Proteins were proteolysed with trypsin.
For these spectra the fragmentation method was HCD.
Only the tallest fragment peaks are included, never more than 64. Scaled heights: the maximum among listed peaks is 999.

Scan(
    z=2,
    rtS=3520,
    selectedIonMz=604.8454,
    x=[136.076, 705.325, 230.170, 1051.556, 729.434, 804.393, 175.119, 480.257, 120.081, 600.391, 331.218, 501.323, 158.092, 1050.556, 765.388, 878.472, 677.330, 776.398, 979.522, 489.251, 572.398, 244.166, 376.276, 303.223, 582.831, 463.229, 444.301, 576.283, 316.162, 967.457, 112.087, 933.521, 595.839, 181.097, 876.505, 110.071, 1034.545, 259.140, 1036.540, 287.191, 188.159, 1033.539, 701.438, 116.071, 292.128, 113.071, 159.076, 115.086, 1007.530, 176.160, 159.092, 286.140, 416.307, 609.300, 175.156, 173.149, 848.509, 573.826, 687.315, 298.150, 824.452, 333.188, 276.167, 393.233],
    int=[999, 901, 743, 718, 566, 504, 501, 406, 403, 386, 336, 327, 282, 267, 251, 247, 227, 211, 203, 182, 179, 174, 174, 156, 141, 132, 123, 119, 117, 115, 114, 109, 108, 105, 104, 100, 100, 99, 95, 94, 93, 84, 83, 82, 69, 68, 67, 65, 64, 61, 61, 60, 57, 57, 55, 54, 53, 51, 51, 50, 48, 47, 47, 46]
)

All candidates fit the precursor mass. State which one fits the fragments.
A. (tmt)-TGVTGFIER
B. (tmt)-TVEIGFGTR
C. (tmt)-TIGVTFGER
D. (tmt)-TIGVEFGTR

Candidate D. Matched b and y ions per candidate: 3 for A, 9 for B, 10 for C and 14 for D.

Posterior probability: 0.99
Ions assigned: 112.087 = imm(R-17); 120.081 = imm(F); 158.092 = y1-17; 175.119 = y1; 230.170 = whole tag; 259.140 = y2-17; 276.167 = y2; 286.140 = int GVE; 303.223 = a1; 316.162 = y3-17; 331.218 = b1; 333.188 = y3; 416.307 = a2; 444.301 = b2; 463.229 = y4-17; 480.257 = y4; 501.323 = b3; 572.398 = a4; 595.839 = precursor-18^2; 600.391 = b4; 609.300 = y5; 701.438 = a5; 729.434 = b5; 765.388 = y7; 848.509 = a6; 876.505 = b6; 878.472 = y8; 933.521 = b7